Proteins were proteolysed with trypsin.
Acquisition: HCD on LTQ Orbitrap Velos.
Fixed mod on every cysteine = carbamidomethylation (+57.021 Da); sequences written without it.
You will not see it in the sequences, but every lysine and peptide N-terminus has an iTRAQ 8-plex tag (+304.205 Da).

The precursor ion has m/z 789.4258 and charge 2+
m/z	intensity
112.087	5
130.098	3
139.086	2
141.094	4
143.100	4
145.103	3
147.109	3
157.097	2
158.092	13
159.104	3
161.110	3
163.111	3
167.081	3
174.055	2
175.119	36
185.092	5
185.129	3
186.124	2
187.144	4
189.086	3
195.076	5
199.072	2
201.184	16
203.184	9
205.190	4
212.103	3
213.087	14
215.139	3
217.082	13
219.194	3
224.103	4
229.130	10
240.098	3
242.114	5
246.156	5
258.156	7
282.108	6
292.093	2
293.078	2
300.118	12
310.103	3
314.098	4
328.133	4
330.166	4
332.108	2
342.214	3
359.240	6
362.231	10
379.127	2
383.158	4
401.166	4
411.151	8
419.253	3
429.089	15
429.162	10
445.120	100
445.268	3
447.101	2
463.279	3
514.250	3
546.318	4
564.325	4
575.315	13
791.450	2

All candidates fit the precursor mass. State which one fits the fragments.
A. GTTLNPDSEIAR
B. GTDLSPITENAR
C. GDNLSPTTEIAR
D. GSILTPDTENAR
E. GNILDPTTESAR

A, i.e. GTTLNPDSEIAR. Series b and y, matched ions: 8 for A, 4 for B, 5 for C, 3 for D and 3 for E.

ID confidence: very likely, 95%
Competing matches: GTTPNLDSEIAR - long shot, 5%
Identified fragments under the best match: 175.119 [y1] | 246.156 [y2] | 359.240 [y3] | 575.315 [y5] | 362.231 [b1] | 463.279 [b2] | 564.325 [b3] | 791.450 [b5] | 158.092 [y1-NH3] | 229.130 [y2-NH3] | 342.214 [y3-NH3] | 445.268 [b2-H2O] | 546.318 [b3-H2O] | 282.108 [int. PDS-H2O] | 300.118 [int. PDS] | 314.098 [int. DSE-H2O] | 330.166 [int. SEI] | 332.108 [int. DSE] | 429.162 [int. PDSE] | 112.087 [imm(R-NH3)]